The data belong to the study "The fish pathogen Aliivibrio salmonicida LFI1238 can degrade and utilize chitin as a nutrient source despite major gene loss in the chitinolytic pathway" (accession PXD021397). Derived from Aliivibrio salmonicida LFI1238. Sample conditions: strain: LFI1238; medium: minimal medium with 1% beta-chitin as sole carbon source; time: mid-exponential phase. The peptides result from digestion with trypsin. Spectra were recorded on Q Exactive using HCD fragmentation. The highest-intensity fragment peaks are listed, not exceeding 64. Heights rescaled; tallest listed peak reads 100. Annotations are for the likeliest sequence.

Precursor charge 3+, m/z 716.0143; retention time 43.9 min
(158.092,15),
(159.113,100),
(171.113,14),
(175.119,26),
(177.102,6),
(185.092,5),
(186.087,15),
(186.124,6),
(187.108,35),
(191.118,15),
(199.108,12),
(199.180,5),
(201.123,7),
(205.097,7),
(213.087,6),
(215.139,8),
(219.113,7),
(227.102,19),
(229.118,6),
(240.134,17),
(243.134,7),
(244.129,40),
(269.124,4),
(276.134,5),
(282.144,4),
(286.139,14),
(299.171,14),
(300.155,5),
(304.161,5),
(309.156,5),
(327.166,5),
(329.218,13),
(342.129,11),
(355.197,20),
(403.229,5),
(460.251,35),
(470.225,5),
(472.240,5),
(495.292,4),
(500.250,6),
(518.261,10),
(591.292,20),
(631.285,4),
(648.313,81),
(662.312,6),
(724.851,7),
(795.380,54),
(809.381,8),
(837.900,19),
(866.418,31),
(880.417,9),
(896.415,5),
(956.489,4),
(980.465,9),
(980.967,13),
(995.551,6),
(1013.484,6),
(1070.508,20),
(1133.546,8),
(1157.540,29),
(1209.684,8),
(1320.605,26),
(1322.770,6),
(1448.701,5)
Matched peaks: 175.12 [y1 +R] | 304.16 [y2 +E] | 403.23 [y3 +V] | 460.25 [y4 +G] | 591.29 [y5 +M] | 648.31 [y6 +G] | 795.38 [y7 +F] | 866.42 [y8 +A] | 1013.48 [y9 +F] | 1070.51 [y10 +G] | 1157.54 [y11 +S] | 1320.61 [y12 +Y] | 1448.70 [y13 +K] | 724.85 [y13++] | 837.90 [y15++ +PE] | 980.47 [y18++ +GID] | 187.11 [b2 +SV] | 244.13 [b3 +G] | 472.24 [b5 +ID] | 1133.55 [b11] | 158.09 [y1-NH3] | 631.29 [y6-NH3] | 159.11 [a2] | 171.11 [int GI] | 177.10 [int GF-CO] | 185.09 [int DP-CO] | 191.12 [int FA-CO] | 199.11 [int PE-CO] | 201.12 [int ID-CO] | 205.10 [int GF] | 213.09 [int DP] | 219.11 [int FA] | 227.10 [int PE] | 229.12 [int ID] | 276.13 [int GFA] | 286.14 [int GID] | 342.13 [int DPE] | 355.20 [int PEK] | 470.23 [int DPEK] | 518.26 [int PEKY] | 662.31 [int PEKYSG] | 980.97 [y18++ iso1]
Top hit: SVGIDPEKYSGFAFGMGVER
Probability correct: 0.99
Formula: C96H144N24O30S
Monoisotopic mass: 2145.0201 Da
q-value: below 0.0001
From protein: Phenylalanine--tRNA ligase alpha subunit (pheS, B6EN08)
Observed mass: 2145.021 Da
Stretches of unproven order: S1-V2, I4-D5, P6-E7
Probable co-eluting peptide: NAIPTQSILTITSNVVYGKK [z=3] - 186.09 [b2] | 299.17 [b3] | 495.29 [y4] | 995.55 [y9] | 1209.68 [y11] | 1322.77 [y12]